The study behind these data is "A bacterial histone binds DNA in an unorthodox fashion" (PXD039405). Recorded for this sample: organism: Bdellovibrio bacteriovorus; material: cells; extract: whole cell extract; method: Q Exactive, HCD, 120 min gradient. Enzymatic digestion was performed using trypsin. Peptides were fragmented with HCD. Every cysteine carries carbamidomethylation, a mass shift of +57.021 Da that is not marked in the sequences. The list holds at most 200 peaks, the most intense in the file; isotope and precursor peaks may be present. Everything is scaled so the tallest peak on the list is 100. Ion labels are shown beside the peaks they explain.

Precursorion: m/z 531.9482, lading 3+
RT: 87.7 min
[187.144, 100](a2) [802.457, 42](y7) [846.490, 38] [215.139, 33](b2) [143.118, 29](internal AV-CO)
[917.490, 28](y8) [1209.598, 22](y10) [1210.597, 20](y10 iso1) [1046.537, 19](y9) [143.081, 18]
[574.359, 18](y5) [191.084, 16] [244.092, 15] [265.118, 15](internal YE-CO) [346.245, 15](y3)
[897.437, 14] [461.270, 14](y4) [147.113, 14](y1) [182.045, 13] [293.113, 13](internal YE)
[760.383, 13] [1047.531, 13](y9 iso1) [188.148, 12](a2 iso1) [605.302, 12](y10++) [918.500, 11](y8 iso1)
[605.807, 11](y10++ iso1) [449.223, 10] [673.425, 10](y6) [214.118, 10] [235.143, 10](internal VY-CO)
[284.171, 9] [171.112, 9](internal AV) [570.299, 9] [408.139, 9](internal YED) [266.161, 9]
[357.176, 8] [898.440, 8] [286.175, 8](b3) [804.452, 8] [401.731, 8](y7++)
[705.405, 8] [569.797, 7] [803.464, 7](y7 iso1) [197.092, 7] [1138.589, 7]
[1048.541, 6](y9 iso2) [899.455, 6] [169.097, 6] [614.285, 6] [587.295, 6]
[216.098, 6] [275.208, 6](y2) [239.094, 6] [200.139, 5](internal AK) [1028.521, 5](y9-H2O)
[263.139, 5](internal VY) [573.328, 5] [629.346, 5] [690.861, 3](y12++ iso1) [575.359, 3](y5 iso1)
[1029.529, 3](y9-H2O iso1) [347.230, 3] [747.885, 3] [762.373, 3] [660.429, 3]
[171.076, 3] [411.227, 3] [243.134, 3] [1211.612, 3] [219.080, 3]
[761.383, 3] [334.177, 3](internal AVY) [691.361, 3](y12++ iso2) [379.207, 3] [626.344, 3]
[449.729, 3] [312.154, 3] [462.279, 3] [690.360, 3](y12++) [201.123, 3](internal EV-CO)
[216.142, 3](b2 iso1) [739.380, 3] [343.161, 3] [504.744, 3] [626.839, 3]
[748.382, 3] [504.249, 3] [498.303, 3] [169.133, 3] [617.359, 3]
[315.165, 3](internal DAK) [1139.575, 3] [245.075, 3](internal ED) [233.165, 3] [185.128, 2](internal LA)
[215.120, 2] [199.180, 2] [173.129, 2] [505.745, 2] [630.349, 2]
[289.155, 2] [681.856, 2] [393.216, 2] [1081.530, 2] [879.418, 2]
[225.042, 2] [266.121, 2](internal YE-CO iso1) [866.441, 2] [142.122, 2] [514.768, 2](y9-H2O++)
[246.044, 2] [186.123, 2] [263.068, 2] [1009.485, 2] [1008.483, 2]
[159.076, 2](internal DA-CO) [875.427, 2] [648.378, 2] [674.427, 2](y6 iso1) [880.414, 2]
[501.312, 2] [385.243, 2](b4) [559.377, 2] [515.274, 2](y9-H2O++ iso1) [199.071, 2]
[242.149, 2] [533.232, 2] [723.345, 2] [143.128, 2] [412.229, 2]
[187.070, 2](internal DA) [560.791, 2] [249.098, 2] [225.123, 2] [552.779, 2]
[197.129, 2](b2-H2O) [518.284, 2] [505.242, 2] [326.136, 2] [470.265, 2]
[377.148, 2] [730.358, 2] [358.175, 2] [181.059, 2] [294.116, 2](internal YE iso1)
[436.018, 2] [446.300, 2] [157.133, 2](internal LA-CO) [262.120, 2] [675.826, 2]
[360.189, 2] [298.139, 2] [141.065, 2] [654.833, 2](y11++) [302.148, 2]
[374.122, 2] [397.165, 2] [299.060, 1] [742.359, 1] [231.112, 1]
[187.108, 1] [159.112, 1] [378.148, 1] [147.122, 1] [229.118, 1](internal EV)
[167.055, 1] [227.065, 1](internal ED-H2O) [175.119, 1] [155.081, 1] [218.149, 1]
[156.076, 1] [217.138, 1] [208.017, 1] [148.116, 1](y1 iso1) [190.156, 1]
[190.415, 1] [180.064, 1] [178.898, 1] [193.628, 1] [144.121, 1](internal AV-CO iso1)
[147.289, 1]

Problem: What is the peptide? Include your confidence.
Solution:
1) TLAVYEDEVLDAKK 99%
Probable co-eluting peptide: SMGETLVSLK/2 at m/z 532.79, with 219.080 -> b2, 347.230 -> y3, 446.300 -> y4, 559.377 -> y5, 660.429 -> y6, 846.490 -> y8